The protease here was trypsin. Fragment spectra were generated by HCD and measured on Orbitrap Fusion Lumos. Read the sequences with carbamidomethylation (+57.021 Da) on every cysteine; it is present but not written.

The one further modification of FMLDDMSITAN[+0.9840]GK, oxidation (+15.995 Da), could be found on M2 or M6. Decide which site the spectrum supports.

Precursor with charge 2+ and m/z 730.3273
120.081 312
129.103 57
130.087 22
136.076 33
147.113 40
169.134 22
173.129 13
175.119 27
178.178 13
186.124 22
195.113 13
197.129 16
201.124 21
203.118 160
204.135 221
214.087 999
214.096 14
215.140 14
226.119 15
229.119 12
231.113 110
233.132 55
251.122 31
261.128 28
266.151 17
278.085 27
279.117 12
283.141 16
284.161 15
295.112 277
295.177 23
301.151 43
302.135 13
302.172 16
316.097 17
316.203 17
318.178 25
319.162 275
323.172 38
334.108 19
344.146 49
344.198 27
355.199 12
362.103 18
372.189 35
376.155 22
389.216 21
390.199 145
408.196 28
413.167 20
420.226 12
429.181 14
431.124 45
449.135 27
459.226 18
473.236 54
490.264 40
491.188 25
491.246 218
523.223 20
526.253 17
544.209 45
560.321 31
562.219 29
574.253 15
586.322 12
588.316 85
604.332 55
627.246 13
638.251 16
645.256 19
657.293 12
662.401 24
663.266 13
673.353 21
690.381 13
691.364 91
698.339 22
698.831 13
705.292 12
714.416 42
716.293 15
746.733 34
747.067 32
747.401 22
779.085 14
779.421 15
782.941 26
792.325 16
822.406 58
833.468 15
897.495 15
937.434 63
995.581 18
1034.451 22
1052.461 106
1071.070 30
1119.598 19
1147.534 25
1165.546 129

There is a fit between b2+ at 295.112, y9+ at 937.434 and y11+ at 1165.546 and M2, and none between b2+ at 295.112, y9+ at 937.434 and y11+ at 1165.546 and M6. The site turns out to be M2: FM[+15.9949]LDDMSITAN[+0.9840]GK.

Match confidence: 98%
What each peak is:
120.08 → immonium F
129.10 → y1-H2O+
130.09 → y1-NH3+
147.11 → y1+
173.13 → internal-SI-CO
186.12 → y2-H2O+
197.13 → internal-IT-H2O
201.12 → internal-SI
204.14 → y2+
215.14 → internal-IT
229.12 → internal-LD
231.11 → b2-CH4SO+
233.13 → internal-M[+15.9949]L-CO
261.13 → internal-M[+15.9949]L
284.16 → internal-SIT-H2O
295.11 → b2+
301.15 → y3-H2O+
302.14 → y3-NH3+
302.17 → internal-SIT
316.10 → internal-DMS-H2O
319.16 → y3+
334.11 → internal-DMS
344.15 → internal-LDD
344.20 → b3-CH4SO+
362.10 → internal-DDM
372.19 → y4-H2O+
376.16 → internal-M[+15.9949]LD
390.20 → y4+
408.20 → b3+
449.14 → internal-DDMS
459.23 → b4-CH4SO+
473.24 → y5-H2O+
491.25 → y5+
523.22 → b4+
574.25 → b5-CH4SO+
586.32 → y6-H2O+
604.33 → y6+
638.25 → b5+
673.35 → y7-H2O+
691.36 → y7+
705.29 → b6-CH4SO+
792.33 → b7-CH4SO+
822.41 → y8+
937.43 → y9+
1034.45 → y10-H2O+
1052.46 → y10+
1147.53 → y11-H2O+
1165.55 → y11+